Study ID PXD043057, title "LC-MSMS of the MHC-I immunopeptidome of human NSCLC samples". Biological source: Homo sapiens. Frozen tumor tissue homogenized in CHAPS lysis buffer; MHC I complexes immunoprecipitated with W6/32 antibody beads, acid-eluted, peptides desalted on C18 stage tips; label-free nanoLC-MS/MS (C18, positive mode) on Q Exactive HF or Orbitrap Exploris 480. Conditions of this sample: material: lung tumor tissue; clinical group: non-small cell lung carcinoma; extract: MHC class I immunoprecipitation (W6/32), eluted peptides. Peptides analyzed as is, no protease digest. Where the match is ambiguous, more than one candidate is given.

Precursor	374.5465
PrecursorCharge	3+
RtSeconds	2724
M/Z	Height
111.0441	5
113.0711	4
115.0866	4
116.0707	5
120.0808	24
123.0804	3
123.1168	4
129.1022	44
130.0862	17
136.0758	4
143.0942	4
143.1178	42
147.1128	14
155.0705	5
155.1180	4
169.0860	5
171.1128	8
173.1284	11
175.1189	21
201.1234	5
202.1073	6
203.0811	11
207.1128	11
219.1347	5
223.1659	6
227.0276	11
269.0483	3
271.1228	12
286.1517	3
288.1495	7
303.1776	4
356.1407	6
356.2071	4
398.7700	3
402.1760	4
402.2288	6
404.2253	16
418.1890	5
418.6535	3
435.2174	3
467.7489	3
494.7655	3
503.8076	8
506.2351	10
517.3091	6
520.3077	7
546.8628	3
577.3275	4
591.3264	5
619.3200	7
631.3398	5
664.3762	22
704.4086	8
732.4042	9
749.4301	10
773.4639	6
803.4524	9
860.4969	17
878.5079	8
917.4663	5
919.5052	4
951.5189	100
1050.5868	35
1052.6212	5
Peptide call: AVMRFLTQR
How sure: firm, 99%
Also possible: none
Modifications: none; Elemental formula: C49H84N16O12S; Explained intensity: 47%; Residues whose order the peaks leave open: M3-R4
Explained peaks:
imm. F: 120.0808
a2: 143.1178
b2: 171.1128
y1: 175.1189
y2-NH3: 286.1517
MR internal: 288.1495
y2: 303.1776
y6-NH3++: 402.2288
y3: 404.2253
MRF internal: 435.2174
y7-NH3++: 467.7489
y4: 517.3091
y5: 664.3762
y6-NH3: 803.4524
y7: 951.5189
y8: 1050.5868